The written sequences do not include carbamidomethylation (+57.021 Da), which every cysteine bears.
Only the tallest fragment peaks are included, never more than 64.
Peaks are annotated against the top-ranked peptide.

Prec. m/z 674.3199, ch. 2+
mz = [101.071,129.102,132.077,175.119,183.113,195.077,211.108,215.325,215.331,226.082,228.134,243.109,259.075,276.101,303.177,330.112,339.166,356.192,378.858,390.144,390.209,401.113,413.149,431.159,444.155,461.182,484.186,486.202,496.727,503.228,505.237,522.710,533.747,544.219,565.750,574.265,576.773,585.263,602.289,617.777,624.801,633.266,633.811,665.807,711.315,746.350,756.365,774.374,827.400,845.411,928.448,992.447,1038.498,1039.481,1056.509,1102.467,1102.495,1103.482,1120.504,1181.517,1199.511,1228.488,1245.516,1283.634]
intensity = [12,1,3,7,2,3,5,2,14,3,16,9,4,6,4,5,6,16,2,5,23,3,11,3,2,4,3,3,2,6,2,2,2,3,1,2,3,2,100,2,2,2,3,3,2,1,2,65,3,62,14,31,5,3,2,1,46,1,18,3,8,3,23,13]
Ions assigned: 101.07 [imm. Q]; 175.12 [y1]; 211.11 [b2-NH3]; 228.13 [b2]; 243.11 [int NQ]; 276.10 [int QM(+15.99)]; 303.18 [y2]; 339.17 [b3-NH3]; 356.19 [b3]; 390.14 [int NQM(+15.99)]; 390.21 [y3]; 461.18 [int NQM(+15.99)A]; 486.20 [b4-NH3]; 496.73 [y9++]; 503.23 [b4]; 505.24 [y4]; 574.27 [b5]; 585.26 [y5-NH3]; 602.29 [y5]; 617.78 [y11++]; 665.81 [parent-NH3++]; 746.35 [b7]; 756.37 [y7-H2O]; 774.37 [y7]; 827.40 [y8-H2O]; 845.41 [y8]; 928.45 [y9-CH4SO]; 992.45 [y9]; 1056.51 [y10-CH4SO]; 1102.50 [y10-H2O]; 1103.48 [y10-NH3]; 1120.50 [y10]
Assignment: INQM(+15.99)ATAPDSQR (prob. 0.99)
Molecular formula: C53H90N18O21S | Theoretical neutral mass: 1346.6249 Da | Intensity explained: 77% | Cleavages seen: 10 of 11 | Source protein: Structural maintenance of chromosomes protein 3 (SMC3, Q9UQE7) | Residues: 144-155 | Measured neutral mass: 1346.625 Da | Residues the ladder does not order: T6-A7

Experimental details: Sample organism: Homo sapiens. The sample was digested using trypsin. MS/MS acquired on Q Exactive HF. Where isotope peaks gave a fragment's charge, it was converted to its singly charged m/z.